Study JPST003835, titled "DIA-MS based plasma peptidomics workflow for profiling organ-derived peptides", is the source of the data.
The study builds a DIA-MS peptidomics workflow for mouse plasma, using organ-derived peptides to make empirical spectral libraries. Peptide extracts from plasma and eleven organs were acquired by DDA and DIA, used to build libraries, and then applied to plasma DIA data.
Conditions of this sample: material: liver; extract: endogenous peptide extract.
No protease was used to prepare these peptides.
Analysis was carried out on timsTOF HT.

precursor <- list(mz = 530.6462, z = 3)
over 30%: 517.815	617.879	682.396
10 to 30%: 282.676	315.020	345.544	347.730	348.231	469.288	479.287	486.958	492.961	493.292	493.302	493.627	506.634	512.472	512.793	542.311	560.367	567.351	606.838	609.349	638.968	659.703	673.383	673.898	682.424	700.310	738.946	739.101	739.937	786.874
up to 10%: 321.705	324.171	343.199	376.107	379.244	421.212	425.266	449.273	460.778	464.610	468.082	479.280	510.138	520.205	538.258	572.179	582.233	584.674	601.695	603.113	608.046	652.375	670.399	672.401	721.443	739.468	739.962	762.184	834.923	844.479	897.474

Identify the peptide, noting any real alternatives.
- (ac)-ALETVPKDLRHLR (confident)

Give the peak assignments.
282.676 y4-NH3^2, 347.730 y5^2, 425.266 y3, 460.778 y7-NH3^2, 469.288 y7^2, 492.961 y12^3, 493.292 y12^3 13C, 493.627 y12^3 13C2, 517.815 y8^2, 567.351 y9^2, 609.349 y10-NH3^2, 617.879 y10^2, 673.383 y11-H2O^2, 673.898 y11-NH3^2, 682.396 y11^2, 738.946 y12^2